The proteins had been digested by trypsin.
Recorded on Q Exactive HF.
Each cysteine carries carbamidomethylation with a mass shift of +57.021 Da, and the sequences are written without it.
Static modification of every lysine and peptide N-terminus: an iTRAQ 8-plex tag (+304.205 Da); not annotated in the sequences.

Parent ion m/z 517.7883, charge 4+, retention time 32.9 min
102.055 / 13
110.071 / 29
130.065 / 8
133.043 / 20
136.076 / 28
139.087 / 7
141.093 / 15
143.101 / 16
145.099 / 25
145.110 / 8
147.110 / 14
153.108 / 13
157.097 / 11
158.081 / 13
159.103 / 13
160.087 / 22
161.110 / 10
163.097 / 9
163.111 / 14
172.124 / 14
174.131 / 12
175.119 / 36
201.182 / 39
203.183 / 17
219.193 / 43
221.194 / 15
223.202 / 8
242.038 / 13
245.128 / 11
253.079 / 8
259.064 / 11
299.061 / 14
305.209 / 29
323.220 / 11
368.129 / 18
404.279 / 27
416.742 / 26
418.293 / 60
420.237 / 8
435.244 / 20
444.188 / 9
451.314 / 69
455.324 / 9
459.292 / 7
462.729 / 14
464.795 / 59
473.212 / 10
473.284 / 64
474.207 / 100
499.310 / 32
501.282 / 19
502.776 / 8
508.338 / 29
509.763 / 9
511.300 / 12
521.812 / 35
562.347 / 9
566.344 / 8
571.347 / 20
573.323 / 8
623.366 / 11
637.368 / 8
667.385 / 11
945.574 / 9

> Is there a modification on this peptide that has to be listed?
The answer is no.

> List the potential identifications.
LREELPVCGSDGK
Match probability: 99%

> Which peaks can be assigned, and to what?
y1 +K at 451.314, y2 +G at 508.338, y3 +D at 623.366, b1 +L at 418.293, b4^2 +REE at 416.742, b5 +L at 945.574, b5^2 at 473.284, b6^2 +P at 521.812, b7^2 +V at 571.347, b7-18^2 at 562.347, immonium E at 102.055, immonium C(cam) at 133.043

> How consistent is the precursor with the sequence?
The error is -0.1 ppm, given a calculated m/z of 517.7884.

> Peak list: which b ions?
b1, b4, b5, b6 and b7.

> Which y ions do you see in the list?
y1, y2 and y3.